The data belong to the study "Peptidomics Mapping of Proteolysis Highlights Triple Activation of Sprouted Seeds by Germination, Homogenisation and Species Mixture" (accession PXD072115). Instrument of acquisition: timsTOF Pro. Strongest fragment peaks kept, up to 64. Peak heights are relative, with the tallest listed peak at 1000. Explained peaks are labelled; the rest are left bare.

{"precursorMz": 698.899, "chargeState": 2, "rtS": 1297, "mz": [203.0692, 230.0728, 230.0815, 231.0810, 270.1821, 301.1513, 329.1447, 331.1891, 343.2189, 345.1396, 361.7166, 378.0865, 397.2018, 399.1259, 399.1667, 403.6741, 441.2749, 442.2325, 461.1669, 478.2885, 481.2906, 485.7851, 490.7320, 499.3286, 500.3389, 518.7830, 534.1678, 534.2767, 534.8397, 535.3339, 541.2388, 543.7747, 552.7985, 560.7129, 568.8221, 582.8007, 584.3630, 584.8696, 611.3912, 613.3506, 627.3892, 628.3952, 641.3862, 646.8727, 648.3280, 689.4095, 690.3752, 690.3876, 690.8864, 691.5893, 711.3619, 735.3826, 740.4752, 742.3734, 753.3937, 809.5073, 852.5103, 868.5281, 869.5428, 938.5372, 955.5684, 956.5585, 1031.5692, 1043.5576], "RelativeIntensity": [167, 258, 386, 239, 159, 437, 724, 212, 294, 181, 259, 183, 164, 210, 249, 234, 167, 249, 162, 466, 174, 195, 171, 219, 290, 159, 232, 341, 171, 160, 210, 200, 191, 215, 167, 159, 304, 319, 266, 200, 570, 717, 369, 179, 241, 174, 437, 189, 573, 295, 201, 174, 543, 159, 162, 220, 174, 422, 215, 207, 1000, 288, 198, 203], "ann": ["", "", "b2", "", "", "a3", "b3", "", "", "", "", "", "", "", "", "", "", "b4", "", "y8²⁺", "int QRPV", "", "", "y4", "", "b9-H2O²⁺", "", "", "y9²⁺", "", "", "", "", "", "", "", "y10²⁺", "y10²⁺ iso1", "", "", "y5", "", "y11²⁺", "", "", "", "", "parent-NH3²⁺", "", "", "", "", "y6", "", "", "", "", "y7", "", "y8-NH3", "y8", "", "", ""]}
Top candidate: DNVISQIQRPVK (very high, 99%)
PTMs: none; Formula: C60H105N19O19; Intensity explained: 39%; Backbone bonds with an ion: 8 of 11; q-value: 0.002; Measured neutral mass: 1395.783 Da; Order not shown by the fragments: R9-K12